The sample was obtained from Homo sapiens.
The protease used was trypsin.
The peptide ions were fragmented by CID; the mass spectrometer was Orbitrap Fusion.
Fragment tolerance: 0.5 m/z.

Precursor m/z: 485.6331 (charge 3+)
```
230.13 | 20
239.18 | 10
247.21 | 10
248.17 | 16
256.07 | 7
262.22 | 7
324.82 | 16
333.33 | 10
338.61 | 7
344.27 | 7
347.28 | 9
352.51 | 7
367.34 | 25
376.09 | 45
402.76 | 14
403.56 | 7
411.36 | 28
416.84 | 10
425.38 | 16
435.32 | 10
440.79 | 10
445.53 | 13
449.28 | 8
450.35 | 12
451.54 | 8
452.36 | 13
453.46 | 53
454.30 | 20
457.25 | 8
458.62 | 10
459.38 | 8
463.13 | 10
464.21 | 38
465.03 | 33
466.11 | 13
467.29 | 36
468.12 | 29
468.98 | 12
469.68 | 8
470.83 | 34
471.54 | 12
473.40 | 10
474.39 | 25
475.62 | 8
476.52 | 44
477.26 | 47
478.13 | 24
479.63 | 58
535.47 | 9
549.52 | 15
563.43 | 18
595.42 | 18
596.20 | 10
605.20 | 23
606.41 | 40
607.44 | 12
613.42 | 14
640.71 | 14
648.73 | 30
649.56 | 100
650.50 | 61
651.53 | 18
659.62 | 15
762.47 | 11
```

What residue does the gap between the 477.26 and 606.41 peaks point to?
The distance between the peaks is 129.15, which fits the residue mass of glutamate (E), 129.04.

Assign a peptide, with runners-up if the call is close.
  (tmt)-RHGLGVETK(tmt) (very strong)

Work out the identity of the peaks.
262.22,b_2++
344.27,y_4-H2O++
347.28,b_4++
376.09,y_1
425.38,b_6++
477.26,y_2
479.63,precursor-H2O+++
535.47,y_8++
606.41,y_3
607.44,y_3 iso1
762.47,y_5